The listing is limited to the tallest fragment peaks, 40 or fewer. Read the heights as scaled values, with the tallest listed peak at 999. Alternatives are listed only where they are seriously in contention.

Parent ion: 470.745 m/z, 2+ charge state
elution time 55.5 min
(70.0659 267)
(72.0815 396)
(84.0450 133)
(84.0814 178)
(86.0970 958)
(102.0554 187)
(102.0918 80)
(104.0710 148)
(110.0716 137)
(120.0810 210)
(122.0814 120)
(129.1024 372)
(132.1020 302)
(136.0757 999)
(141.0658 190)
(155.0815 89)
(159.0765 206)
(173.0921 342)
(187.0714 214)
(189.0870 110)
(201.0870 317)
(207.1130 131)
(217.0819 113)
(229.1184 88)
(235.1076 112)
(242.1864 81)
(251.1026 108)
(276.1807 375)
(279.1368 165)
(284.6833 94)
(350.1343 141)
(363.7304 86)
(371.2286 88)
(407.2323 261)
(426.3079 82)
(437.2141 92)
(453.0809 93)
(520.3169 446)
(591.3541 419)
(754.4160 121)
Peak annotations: 136.0757 -> Y immonium; 86.0970 -> L/I immonium; 520.3169 -> y4+; 591.3541 -> y5+; 407.2323 -> y3+; 187.0714 -> b2+; 159.0765 -> a2+; 102.0554 -> y1-CH4SO+; 84.0814 -> K-NH3 immonium; 279.1368 -> y2+; 350.1343 -> b3+; 207.1130 -> YA-CO internal; 754.4160 -> y6+; 235.1076 -> YA internal; 426.3079 -> AIKI internal; 242.1864 -> IK internal
Top candidate: ADYAIKIM[Oxidation]
Confidence in the match: confident
Next best: none found
Modifications: oxidation on M8 | Formula: C42H69N9O13S | Calculated monoisotopic mass: 939.4736 Da | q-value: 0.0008 | Order not fixed by the main ion series: A1-D2, I7-M8

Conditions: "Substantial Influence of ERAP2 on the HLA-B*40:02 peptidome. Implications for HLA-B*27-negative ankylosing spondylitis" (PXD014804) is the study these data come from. This one is from Homo sapiens. The sample: strain: HMy2.C1R transfected with HLA-B*40:02; material: B lymphoblastoid cells; extract: HLA class I-bound peptides (W6/32 immunoaffinity, acid elution). Undigested sample; no protease applied. Recorded with HCD fragmentation (instrument: Q Exactive).